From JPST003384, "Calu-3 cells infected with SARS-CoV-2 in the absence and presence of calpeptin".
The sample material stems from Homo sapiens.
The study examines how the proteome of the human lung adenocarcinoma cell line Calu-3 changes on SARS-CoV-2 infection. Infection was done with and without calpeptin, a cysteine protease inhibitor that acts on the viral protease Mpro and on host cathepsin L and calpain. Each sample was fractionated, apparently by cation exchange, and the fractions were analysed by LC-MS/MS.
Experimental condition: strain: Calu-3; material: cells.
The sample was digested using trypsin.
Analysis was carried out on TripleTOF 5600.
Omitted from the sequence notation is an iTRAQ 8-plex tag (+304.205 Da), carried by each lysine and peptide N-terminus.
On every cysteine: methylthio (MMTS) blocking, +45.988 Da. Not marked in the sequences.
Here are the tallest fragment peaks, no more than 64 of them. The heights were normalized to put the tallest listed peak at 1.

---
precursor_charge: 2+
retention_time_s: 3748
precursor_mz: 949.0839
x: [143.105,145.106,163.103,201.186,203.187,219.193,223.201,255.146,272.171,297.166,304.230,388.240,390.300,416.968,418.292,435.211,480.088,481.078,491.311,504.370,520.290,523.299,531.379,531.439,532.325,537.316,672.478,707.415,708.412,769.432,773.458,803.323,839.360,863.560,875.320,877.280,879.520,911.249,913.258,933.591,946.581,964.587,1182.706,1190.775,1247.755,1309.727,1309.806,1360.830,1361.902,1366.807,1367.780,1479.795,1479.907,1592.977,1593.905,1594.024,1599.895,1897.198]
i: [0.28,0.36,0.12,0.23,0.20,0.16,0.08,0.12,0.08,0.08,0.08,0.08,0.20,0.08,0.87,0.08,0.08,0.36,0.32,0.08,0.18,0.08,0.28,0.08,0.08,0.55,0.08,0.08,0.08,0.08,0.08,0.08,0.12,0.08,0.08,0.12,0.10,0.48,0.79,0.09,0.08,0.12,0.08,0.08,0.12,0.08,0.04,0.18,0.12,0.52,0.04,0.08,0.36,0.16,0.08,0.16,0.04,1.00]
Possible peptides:
1. LLGQFTLIGIPPAPR, 99%
Modifications: only the fixed ones
Molecular formula: C83[13C]7H149N22[15N]O21
Monoisotopic mass: 1896.1504 Da
Intensity explained: 32%
Cleavages seen: 7 of 14
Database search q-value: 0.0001
Protein's organism: Homo sapiens
Neutral mass: 1896.153 Da
Interpreted peaks:
ion	m/z
y2	272.17
y5	537.32
y7	707.42
y9	933.59
y13	1366.81
b1	418.29
b2	531.38
b6	964.59
b9	1247.76
b10	1360.83
y2-NH3	255.15
y5-NH3	520.29
b6-H2O	946.58
a1	390.30